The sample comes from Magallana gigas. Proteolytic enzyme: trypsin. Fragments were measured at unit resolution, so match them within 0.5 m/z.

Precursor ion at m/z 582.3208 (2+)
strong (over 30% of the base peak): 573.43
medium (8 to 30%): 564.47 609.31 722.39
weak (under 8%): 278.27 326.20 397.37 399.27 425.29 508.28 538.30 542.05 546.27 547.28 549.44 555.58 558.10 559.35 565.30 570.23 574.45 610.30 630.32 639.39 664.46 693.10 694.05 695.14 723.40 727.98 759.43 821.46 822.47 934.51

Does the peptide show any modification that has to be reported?
No, none.

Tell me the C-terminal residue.
K, that is, lysine.

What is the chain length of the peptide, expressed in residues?
10 residues.

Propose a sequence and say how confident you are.
QTLVLTTEMK
ID confidence: confident

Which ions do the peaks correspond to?
ion	m/z
b4-17	425.29
y4	508.28
b5-17	538.30
precursor-18^2+	573.43
y5	609.31
y5 iso1	610.30
y6	722.39
y6 iso1	723.40
y7	821.46
y7 iso1	822.47
y8	934.51

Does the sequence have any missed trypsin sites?
The peptide contains none.

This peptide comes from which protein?
Dynamin-type G domain-containing protein (A0A8W8K731), residues 402 to 411 (not unique: other genes encoding it, 1).